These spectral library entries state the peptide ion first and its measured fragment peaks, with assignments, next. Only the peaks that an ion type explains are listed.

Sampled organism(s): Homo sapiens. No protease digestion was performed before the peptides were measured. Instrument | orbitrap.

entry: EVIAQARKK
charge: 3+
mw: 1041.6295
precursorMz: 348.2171
mz: [129.103, 130.087, 147.113, 157.134, 185.129, 200.103, 201.124, 211.108, 229.118, 275.209, 324.192, 356.241, 399.252, 427.242, 431.309, 484.299, 484.337, 485.321, 502.348, 613.379, 630.406, 684.417, 701.443, 814.527]
rel: [10, 3, 4, 8, 4, 4, 14, 3, 1, 1, 1, 1, 1, 2, 2, 3, 2, 3, 27, 23, 38, 12, 100, 17]
ann: ["y1-H2O", "y1-NH3", "y1", "internal IA-CO", "internal IA", "internal AQ", "a2", "b2-H2O", "b2", "y2", "b3-H2O", "internal ARK", "y7-NH3 2+", "internal AQAR", "y3", "internal QARK", "y4-H2O", "y4-NH3", "y4", "y5-NH3", "y5", "y6-NH3", "y6", "y7"]
Match probability: 0.99